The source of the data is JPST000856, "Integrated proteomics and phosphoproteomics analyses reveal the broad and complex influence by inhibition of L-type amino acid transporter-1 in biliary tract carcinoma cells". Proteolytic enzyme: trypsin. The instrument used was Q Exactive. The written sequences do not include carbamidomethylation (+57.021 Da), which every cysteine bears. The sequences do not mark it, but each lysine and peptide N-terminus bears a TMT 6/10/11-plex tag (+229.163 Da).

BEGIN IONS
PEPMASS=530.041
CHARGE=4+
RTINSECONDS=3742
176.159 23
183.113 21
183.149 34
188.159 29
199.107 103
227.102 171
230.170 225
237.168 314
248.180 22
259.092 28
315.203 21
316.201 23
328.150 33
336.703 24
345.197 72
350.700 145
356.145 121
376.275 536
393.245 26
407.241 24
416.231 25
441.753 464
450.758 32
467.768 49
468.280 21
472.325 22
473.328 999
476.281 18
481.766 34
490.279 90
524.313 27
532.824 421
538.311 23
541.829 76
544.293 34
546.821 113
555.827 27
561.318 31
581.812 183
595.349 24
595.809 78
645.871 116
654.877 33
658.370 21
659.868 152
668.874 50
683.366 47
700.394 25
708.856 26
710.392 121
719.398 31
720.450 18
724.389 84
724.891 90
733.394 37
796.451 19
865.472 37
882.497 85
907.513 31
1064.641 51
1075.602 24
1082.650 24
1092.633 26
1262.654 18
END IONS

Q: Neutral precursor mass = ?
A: 2116.135 Da, from (m/z − 1.00728) × 4.

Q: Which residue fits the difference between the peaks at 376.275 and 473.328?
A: The gap is 97.053, which matches proline (P), residue mass 97.053.

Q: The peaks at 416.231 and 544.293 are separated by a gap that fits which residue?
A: Observed difference: 128.062. Matching residue: glutamine (Q). Residue mass: 128.059.

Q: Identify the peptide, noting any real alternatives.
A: DAQRLS(ph)PIPEEVPK (0.99)

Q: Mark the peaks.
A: 473.33 y2; 376.28 y1; 441.75 b6-H3PO4^2+; 237.17 y2^2+; 230.17 tag ion; 227.10 internal PE; 659.87 b10-H3PO4^2+; 350.70 b4^2+; 356.15 internal PEE; 546.82 b8-H3PO4^2+; 199.11 internal PE-CO; 490.28 b7-H3PO4^2+; 724.89 b11-H3PO4^2+ isotope; 882.50 b6-H3PO4; 724.39 b11-H3PO4^2+; 595.81 b8^2+; 345.20 b1; 683.37 b4-NH3; 544.29 b3; 259.09 internal EE; 1092.63 b8-H3PO4; 708.86 b10^2+; 700.39 b4; 416.23 b2; 407.24 b5^2+; 595.35 b9-H3PO4^2+; 796.45 b5-NH3

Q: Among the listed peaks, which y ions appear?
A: y1 and y2.

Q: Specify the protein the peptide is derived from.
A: Remodeling and spacing factor 1 (RSF1, Q96T23), residues 599 to 612.